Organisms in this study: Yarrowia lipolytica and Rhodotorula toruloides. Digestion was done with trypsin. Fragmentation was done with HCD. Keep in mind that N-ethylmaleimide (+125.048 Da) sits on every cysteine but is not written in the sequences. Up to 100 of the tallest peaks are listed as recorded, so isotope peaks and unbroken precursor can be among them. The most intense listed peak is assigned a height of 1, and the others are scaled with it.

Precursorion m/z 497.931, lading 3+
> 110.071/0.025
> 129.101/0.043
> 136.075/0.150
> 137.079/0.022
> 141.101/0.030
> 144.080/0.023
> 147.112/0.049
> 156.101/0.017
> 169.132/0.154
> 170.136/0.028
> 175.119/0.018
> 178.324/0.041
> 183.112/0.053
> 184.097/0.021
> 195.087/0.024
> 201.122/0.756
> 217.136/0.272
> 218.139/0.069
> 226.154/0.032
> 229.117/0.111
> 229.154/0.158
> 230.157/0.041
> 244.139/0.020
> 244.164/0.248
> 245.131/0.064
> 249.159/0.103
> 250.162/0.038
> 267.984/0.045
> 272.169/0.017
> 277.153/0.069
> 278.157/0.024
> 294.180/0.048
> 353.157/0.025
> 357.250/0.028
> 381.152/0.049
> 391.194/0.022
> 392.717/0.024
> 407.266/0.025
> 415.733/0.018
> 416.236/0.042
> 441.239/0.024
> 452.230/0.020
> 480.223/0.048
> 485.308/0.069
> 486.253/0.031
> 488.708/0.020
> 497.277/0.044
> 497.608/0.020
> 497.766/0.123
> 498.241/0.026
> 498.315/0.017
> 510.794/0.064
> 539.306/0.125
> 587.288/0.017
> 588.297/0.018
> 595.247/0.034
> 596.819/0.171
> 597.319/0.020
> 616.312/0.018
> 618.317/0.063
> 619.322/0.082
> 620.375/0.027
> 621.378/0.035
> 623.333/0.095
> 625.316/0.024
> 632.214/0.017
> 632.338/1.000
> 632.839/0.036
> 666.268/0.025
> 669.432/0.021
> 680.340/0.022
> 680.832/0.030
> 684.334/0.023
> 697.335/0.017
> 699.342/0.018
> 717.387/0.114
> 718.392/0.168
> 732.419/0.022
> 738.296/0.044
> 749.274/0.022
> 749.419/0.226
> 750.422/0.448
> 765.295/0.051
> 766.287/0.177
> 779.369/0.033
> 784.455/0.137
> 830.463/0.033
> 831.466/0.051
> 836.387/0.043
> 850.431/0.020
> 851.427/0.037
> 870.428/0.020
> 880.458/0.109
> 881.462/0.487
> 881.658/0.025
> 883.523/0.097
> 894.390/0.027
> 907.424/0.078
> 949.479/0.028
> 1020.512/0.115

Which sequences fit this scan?
DLADGHVDALGALPK, confident, 99%

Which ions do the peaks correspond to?
147.112 [y1], 244.164 [y2], 357.250 [y3], 485.308 [y5], 669.432 [y7], 784.455 [y8], 883.523 [y9], 510.794 [y10++], 539.306 [y11++], 596.819 [y12++], 632.338 [y13++], 229.117 [b2], 894.390 [b9], 129.101 [y1-H2O], 226.154 [y2-H2O], 623.333 [y13-H2O++], 201.122 [a2], 381.152 [int ADGH], 110.071 [imm H], 597.319 [y12++ 13C], 632.839 [y13++ 13C]

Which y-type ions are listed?
y1, y2, y3, y5, y7, y8, y9, y10, y11, y12 and y13.

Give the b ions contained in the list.
b2 and b9.